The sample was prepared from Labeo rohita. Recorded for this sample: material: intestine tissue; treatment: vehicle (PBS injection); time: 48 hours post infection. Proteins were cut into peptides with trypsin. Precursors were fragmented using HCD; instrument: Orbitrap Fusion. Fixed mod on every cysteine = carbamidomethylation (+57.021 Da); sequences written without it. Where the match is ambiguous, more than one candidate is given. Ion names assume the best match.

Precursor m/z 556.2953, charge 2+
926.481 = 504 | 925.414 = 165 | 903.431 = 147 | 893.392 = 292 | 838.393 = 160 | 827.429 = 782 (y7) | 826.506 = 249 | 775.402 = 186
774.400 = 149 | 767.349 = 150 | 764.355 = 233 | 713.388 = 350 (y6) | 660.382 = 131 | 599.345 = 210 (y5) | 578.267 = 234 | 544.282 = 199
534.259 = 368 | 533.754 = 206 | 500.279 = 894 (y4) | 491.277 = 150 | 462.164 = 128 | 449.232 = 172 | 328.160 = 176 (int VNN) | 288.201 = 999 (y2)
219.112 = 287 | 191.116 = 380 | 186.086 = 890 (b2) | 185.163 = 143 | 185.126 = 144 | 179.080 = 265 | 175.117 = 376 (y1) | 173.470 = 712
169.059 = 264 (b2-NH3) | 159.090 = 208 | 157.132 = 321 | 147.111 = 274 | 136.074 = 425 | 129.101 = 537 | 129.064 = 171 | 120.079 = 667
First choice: GQVNNVPDLR
Est. probability: 99%
Other contenders: -
Molecular formula: C46H78N16O16; Share of listed intensity explained: 37%; Cleavages seen: 7 of 9; Residues the ladder does not order: G1-Q2, P7-D8